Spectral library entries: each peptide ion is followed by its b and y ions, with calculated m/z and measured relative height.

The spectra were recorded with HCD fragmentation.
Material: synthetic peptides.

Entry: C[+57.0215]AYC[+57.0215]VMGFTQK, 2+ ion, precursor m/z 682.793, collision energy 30
	1204.549=100 <y10>
	1133.512=840 <y9>
	970.448=820 <y8>
	810.418=640 <y7>
	785.278=20 <b6>
	711.349=770 <y6>
	654.237=20 <b5>
	580.309=530 <y5>
	567.260=50 <y9^2>
	555.169=100 <b4>
	523.287=100 <y4>
	485.728=20 <y8^2>
	395.138=610 <b3>
	376.219=330 <y3>
	275.171=100 <y2>
	232.075=1000 <b2>
	147.113=130 <y1>

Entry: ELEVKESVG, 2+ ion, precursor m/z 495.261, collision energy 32
	860.472=30 <y8>
	815.415=170 <b7>
	747.388=450 <y7>
	728.383=50 <b6>
	618.346=540 <y6>
	599.340=30 <b5>
	519.277=1000 <y5>
	471.245=60 <b4>
	391.182=60 <y4>
	372.177=140 <b3>
	262.140=20 <y3>
	243.134=400 <b2>
	175.108=270 <y2>

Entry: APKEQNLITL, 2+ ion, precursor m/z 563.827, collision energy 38
	894.504=100 <b8>
	781.420=630 <b7>
	668.336=560 <b6>
	554.293=120 <b5>
	426.235=100 <b4>
	391.214=60 <b7^2>
	334.672=100 <b6^2>
	297.192=80 <b3>
	233.150=1000 <y2>
	169.097=90 <b2>
	132.102=290 <y1>

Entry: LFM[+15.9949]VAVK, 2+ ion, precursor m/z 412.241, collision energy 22
	710.391=590 <y6>
	677.369=40 <b6>
	578.301=80 <b5>
	563.322=1000 <y5>
	507.264=30 <b4>
	416.287=190 <y4>
	408.195=90 <b3>
	355.699=250 <y6^2>
	317.218=90 <y3>
	282.165=20 <y5^2>
	261.160=300 <b2>
	246.181=100 <y2>
	147.113=140 <y1>